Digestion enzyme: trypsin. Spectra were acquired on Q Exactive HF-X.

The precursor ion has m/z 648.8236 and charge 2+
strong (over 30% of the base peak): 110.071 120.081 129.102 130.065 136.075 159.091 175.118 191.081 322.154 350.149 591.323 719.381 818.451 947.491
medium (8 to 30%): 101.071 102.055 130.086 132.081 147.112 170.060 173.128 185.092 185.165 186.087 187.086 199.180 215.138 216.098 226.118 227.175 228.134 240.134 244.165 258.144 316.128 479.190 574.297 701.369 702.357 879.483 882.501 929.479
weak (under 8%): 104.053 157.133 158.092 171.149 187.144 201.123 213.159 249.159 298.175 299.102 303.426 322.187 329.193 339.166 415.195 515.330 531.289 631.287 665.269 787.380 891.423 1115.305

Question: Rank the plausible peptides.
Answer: YWEVQPATFR
ID confidence: confident, 99%

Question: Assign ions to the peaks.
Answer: 175.118: y1; 322.187: y2; 591.323: y5; 719.381: y6; 818.451: y7; 947.491: y8; 350.149: b2; 479.190: b3; 158.092: y1-NH3; 574.297: y5-NH3; 701.369: y6-H2O; 702.357: y6-NH3; 929.479: y8-H2O; 322.154: a2; 226.118: int(QP); 228.134: int(VQ); 316.128: int(WE); 415.195: int(WEV); 101.071: imm Q; 102.055: imm E; 120.081: imm F; 136.075: imm Y; 159.091: imm W